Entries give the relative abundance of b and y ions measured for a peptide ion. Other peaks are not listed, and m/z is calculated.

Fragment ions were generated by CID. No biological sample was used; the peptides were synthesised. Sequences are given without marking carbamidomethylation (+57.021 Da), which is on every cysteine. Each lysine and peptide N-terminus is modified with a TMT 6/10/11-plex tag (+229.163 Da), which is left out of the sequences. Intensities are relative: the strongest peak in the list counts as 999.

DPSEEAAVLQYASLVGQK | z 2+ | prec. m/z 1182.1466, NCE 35
345.197  233 b1
376.276  200 y1
442.250  33 b2
504.334  100 y2
529.282  67 b3
561.356  799 y3
658.325  266 b4
660.424  366 y4
717.930  67 y11²⁺
773.508  200 y5
787.367  400 b5
788.967  100 y13²⁺
858.404  400 b6
860.540  466 y6
929.441  733 b7
931.577  533 y7
1028.510  999 b8
1094.641  599 y8
1141.594  833 b9
1222.699  400 y9
1269.652  366 b10
1335.783  733 y10
1432.716  233 b11
1434.852  333 y11
1503.753  266 b12
1505.889  300 y12
1576.926  233 y13
1590.785  133 b13
1703.869  67 b14
1705.969  133 y14
1802.937  300 b15
1859.959  33 b16
1922.043  33 y16
1988.017  100 b17

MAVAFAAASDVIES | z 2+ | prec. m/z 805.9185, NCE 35
348.177  31 y3
361.211  16 b1
432.248  31 b2
531.316  47 b3
562.272  31 y5
602.353  94 b4
649.304  78 y6
720.341  156 y7
749.422  999 b5
791.378  141 y8
820.459  94 b6
862.415  94 y9
891.496  141 b7
962.533  141 b8
1009.484  78 y10
1049.565  62 b9
1080.521  47 y11
1164.592  125 b10
1250.626  16 y13
1263.661  187 b11
1376.745  62 b12

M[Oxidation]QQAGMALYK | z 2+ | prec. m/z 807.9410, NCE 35
376.276  999 y1
539.339  999 y2
652.423  999 y3
911.522  999 y6
1076.543  999 b8

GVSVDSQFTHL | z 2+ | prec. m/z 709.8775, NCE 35
269.161  120 y2
287.192  10 b1
370.208  50 y3
386.260  50 b2
473.292  30 b3
517.277  60 y4
566.785  30 y10²⁺
572.361  70 b4
644.330  999 b10²⁺
645.336  929 y5
687.387  639 b5
732.367  210 y6
774.419  50 b6
847.394  30 y7
902.478  180 b7
946.463  20 y8
1033.495  30 y9
1049.547  200 b8
1132.563  160 y10
1150.594  410 b9

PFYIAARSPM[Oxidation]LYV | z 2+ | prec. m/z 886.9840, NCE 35
474.291  143 b2
524.811  107 b7²⁺
568.327  71 b8²⁺
637.355  250 b3
638.322  178 y5
650.342  36 y11²⁺
690.371  285 b10²⁺
723.876  71 y12²⁺
725.354  71 y6
746.913  535 b11²⁺
750.439  321 b4
821.476  250 b5
828.445  999 b12²⁺
892.513  71 b6
952.492  71 y8
1023.529  143 y9
1048.614  143 b7
1135.646  143 b8
1136.613  214 y10
1299.677  71 y11

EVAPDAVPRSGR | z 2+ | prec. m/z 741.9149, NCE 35
319.172  50 y3
359.213  569 b1
371.720  50 y7²⁺
458.281  649 b2
477.759  40 y9²⁺
513.278  60 y10²⁺
529.318  999 b3
562.812  150 y11²⁺
572.326  170 y5
582.832  30 b9²⁺
626.371  70 b4
654.859  160 b11²⁺
671.395  50 y6
812.435  120 b6
857.459  10 y8
911.504  270 b7
954.512  240 y9
1008.556  50 b8
1025.549  110 y10
1124.617  100 y11
1164.657  40 b9
1251.689  10 b10
1308.711  80 b11

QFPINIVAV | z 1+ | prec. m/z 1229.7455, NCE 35
358.229  40 b1
505.297  230 b2
602.350  30 b3
715.434  140 b4
725.456  30 y7
829.477  420 b5
872.524  80 y8
942.561  819 b6
1041.629  999 b7
1112.667  719 b8

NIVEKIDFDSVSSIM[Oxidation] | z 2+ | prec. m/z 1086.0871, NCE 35
344.213  42 b1
453.201  42 y4
457.297  83 b2
552.270  62 y5
556.366  62 b3
635.892  666 b7²⁺
639.302  21 y6
685.408  104 b4
709.426  83 b8²⁺
766.940  999 b9²⁺
810.456  250 b10²⁺
857.942  42 y13²⁺
859.990  104 b11²⁺
901.397  83 y8
914.484  62 y14²⁺
1003.564  83 b14²⁺
1016.424  42 y9
1042.666  208 b5
1155.750  83 b6
1270.777  270 b7
1417.846  42 b8
1532.872  83 b9
1718.973  21 b11

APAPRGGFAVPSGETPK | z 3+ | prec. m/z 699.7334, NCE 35
237.168  20 y2²⁺
301.207  170 b1
361.729  30 b5²⁺
376.276  150 y1
418.751  10 b7²⁺
469.297  60 b3
472.766  220 y7²⁺
473.328  599 y2
492.285  10 b8²⁺
522.300  20 y8²⁺
527.803  180 b9²⁺
557.819  10 y9²⁺
566.350  10 b4
574.376  180 y3
577.338  579 b10²⁺
625.864  110 b11²⁺
631.353  10 y10²⁺
659.864  10 y11²⁺
669.380  110 b12²⁺
688.375  50 y12²⁺
760.440  90 y5
762.412  410 b14²⁺
812.936  310 b15²⁺
814.952  50 y14²⁺
836.494  20 b7
847.472  100 y6
850.470  30 y15²⁺
861.462  20 b16²⁺
898.996  999 y16²⁺
944.525  390 y7
983.562  10 b8
1043.593  20 y8
1054.599  40 b9
1114.631  10 y9
1153.668  280 b10
1375.742  10 y12
1624.865  20 b15

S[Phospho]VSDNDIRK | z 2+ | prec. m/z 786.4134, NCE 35
376.276  210 y1
397.169  30 b1
437.769  50 y5²⁺
496.237  10 b2
532.377  50 y2
588.333  130 y8²⁺
598.779  90 b8²⁺
645.461  999 y3
698.296  290 b4
760.488  160 y4
812.339  10 b5
874.531  420 y5
927.366  400 b6
989.558  40 y6
1040.450  10 b7
1076.590  80 y7
1175.658  60 y8
1196.551  70 b8

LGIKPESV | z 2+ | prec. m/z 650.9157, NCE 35
343.254  140 b1
400.276  120 b2
431.214  70 y4
435.812  500 b4²⁺
451.281  30 y6²⁺
479.792  10 y7²⁺
484.339  40 b5²⁺
513.360  130 b3
548.860  999 b6²⁺
592.376  430 b7²⁺
788.472  200 y5
870.618  160 b4
901.556  70 y6
958.577  320 y7